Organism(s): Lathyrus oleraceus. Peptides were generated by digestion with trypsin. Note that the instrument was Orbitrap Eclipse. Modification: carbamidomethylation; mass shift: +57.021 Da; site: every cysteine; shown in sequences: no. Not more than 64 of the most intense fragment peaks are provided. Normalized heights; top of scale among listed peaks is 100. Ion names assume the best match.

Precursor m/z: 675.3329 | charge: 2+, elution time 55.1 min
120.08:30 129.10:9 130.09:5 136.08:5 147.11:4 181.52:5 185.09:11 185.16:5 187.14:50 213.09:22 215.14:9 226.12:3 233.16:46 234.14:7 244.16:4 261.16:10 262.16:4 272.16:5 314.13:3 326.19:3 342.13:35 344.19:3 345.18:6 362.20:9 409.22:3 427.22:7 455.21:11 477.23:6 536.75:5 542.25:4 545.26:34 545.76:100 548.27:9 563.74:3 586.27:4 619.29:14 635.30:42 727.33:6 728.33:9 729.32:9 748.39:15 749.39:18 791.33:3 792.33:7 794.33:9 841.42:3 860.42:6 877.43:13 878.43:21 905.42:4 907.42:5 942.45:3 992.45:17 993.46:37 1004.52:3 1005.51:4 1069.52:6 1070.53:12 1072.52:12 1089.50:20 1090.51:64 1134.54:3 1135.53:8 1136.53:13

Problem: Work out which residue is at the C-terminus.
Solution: It is lysine (K).

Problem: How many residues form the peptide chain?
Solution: 12 residues long.

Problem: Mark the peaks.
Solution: 147.11 [y1 +K], 234.14 [y2 +S], 362.20 [y3 +Q], 477.23 [y4 +D], 548.27 [y5 +A], 635.30 [y6 +S], 748.39 [y7 +I], 877.43 [y8 +E], 992.45 [y9 +D], 1089.50 [y10 +P], 545.26 [y10++], 261.16 [b2 +LF], 129.10 [y1-H2O], 130.09 [y1-NH3], 344.19 [y3-H2O], 345.18 [y3-NH3], 233.16 [a2], 272.16 [internal ISA], 342.13 [internal PDE], 455.21 [internal PDEI], 542.25 [internal PDEIS], 120.08 [Imm-F]

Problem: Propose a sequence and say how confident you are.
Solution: LFPDEISADQSK, probability 0.99

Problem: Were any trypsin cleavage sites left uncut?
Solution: The peptide contains none.

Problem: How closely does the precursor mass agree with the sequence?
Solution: The theoretical m/z is 675.3328, which gives an error of +0.1 ppm.

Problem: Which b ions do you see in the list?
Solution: b2.